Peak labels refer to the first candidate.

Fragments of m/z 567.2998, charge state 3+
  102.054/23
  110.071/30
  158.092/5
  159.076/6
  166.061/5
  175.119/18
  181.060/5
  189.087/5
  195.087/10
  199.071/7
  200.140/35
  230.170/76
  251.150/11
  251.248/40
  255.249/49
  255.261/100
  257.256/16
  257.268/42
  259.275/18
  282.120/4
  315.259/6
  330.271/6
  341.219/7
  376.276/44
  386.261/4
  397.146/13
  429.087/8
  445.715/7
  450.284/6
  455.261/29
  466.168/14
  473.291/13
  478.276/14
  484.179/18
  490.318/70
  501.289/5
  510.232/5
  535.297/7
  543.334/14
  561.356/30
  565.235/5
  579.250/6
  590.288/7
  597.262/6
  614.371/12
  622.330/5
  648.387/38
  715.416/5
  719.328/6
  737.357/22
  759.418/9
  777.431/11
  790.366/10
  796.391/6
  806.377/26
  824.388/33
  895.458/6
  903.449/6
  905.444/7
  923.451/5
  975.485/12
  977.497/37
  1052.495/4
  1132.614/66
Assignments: 376.28 [y1 +K(tmt)]; 490.32 [y2 +N]; 561.36 [y3 +A]; 648.39 [y4 +S]; 777.43 [y5 +E]; 341.22 [b3 +NII]; 478.28 [b4 +H]; 535.30 [b5 +G]; 622.33 [b6 +S]; 737.36 [b7 +D]; 824.39 [b8 +S]; 923.45 [b9 +V]; 1052.50 [b10 +E]; 473.29 [y2-NH3]; 759.42 [y5-H2O]; 806.38 [b8-H2O]; 905.44 [b9-H2O]; 200.14 [a2]; 450.28 [a4]; 796.39 [a8]; 895.46 [a9]; 282.12 [int(HGS)]; 397.15 [int(HGSD)]; 102.05 [imm(E)]; 110.07 [imm(H)]; 230.17 [tag ion]
Sequence: NIIHGSDSVESANK(tmt) - 99%
Modified residues: a TMT 6/10/11-plex tag on K14
Formula: C68[13C]4H119N20[15N]O26
Error: +2.1 ppm
Matched intensity: 46%
Cleavages seen: 11 of 13
From protein: Nucleoside diphosphate kinase (A0A3Q2DDV6)
Taxon: Cyprinodon variegatus
Measured neutral mass: 1698.878 Da

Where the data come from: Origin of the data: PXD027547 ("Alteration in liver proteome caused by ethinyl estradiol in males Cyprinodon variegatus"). Species: Cyprinodon variegatus. Conditions of this sample: run type: fraction series; material: liver; sex: male; TMT mix: 5 ethinyl estradiol 100 ng/L pools and 5 solvent control (DMSO) pools; time: 7 days exposure. The enzyme used for digestion was trypsin. MS/MS acquired on LTQ Orbitrap Elite.